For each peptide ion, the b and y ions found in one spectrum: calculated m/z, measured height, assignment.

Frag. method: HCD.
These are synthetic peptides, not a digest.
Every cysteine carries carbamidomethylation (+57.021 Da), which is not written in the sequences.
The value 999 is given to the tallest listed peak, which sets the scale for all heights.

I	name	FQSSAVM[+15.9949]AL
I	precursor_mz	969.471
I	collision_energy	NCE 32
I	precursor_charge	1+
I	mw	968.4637
Peak m/z;Relative intensity;annotation
203.1390;50;y2+
276.1343;999;b2+
350.1744;779;y3+
363.1663;320;b3+
449.2428;250;y4+
450.1983;70;b4+
520.2800;40;y5+
521.2354;350;b5+
607.3120;30;y6+
620.3038;210;b6+
694.3440;50;y7+
767.3392;120;b7+
838.3763;40;b8+
$$$$

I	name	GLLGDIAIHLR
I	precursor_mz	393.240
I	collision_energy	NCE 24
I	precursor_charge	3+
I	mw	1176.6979
Peak m/z;Relative intensity;annotation
171.1128;360;b2+
175.1190;90;y1+
213.1346;40;y3++
269.6766;50;y4++
284.1969;50;b3+
288.2030;110;y2+
305.1952;170;y5++
361.7372;310;y6++
419.2507;190;y7++
425.2619;519;y3+
447.7614;999;y8++
504.3035;769;y9++
538.3460;529;y4+
609.3831;859;y5+
722.4672;140;y6+
837.4941;90;y7+
894.5156;170;y8+
$$$$

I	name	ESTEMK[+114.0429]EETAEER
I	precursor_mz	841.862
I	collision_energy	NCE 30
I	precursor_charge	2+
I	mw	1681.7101
Peak m/z;Relative intensity;annotation
175.1190;110;y1+
217.0819;40;b2+
304.1616;230;y2+
318.1296;50;b3+
433.2041;160;y3+
447.1722;120;b4+
504.2412;190;y4+
553.2596;140;y8++
578.2126;40;b5+
605.2889;330;y5+
618.7799;270;y9++
683.3012;50;y10++
733.8250;140;y11++
734.3315;509;y6+
777.3411;80;y12++
820.3505;70;b6+
863.3741;999;y7+
949.3931;30;b7+
1078.4358;20;b8+
1105.5120;669;y8+
1236.5525;380;y9+
1250.5205;10;b10+
1365.5951;110;y10+
1466.6428;20;y11+
$$$$

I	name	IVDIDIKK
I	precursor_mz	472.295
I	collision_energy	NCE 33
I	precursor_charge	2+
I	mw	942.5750
Peak m/z;Relative intensity;annotation
147.1128;110;y1+
213.1598;220;b2+
275.2078;380;y2+
328.1867;110;b3+
366.2185;10;y6++
388.2918;210;y3+
415.7527;60;y7++
503.3188;150;y4+
556.2977;60;b5+
616.4028;210;y5+
731.4298;999;y6+
830.4982;450;y7+
$$$$